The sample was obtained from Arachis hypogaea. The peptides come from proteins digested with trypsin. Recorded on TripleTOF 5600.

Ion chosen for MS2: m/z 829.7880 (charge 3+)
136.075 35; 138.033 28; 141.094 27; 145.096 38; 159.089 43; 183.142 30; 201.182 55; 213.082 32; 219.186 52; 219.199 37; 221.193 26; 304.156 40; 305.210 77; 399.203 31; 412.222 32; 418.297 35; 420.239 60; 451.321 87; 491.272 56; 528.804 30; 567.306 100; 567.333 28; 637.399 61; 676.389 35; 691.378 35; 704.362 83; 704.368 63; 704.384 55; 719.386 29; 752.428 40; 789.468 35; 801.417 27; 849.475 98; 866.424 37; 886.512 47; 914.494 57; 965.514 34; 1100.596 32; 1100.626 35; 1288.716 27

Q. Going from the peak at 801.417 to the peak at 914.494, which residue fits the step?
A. That is a gap of 113.077, so it matches leucine or isoleucine (L/I) (residue mass 113.084).

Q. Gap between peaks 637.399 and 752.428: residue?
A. The observed gap, 115.029, agrees with the residue mass of aspartate (D), 115.027.

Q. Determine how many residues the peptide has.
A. Peptide length = 16 residues.

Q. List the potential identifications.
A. (+304.21)-FDHPIWVPDGGIPDWK(+304.21) (prob. 98%)

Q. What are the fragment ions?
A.
159.089	Imm-W
451.321	y1
567.306	b2
637.399	y2
704.368	b3
752.428	y3
801.417	b4
849.475	y4
886.512	a5
914.494	b5
1100.596	b6

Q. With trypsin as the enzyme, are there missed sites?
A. No site was missed.

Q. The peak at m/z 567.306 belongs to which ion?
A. At m/z 567.306 the ion is b2, which denotes the first 2 residues (FD), charge 1+.